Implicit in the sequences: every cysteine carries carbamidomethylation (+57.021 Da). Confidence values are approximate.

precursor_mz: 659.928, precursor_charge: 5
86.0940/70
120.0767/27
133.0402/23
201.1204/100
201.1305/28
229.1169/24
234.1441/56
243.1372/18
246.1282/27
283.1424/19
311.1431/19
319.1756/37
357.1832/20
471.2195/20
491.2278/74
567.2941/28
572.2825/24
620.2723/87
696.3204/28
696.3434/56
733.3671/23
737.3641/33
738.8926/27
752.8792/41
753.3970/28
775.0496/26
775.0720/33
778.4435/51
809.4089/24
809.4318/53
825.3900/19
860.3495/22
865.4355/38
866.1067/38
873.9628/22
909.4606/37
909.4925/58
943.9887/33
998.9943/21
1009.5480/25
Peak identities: [(86.0940, "imm. L/I"), (201.1204, "a2"), (229.1169, "b2"), (234.1441, "y2"), (357.1832, "b3"), (471.2195, "b4"), (737.3641, "y20³⁺"), (775.0496, "y21³⁺"), (860.3495, "b7"), (866.1067, "y23³⁺"), (909.4606, "y8"), (998.9943, "y18²⁺")]
Match: DIQNTQCLLNVEHLSAGCPHVTLQFADSK
Conf.: 90%
PTMs: only the fixed ones | Formula: C140H223N41O47S2 | Explained intensity: 33% | Bond coverage: 10 of 28 | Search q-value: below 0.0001 | Protein: Staphylococcal nuclease domain-containing protein 1 (SND1, Q7KZF4) | Neutral mass: 3294.604 Da

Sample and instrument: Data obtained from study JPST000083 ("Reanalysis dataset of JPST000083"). The sample material stems from Homo sapiens. Recorded for this sample: strain: 414C2 induced pluripotent stem cell line; material: cells. Digestion protease: trypsin. The instrument used was TripleTOF 5600.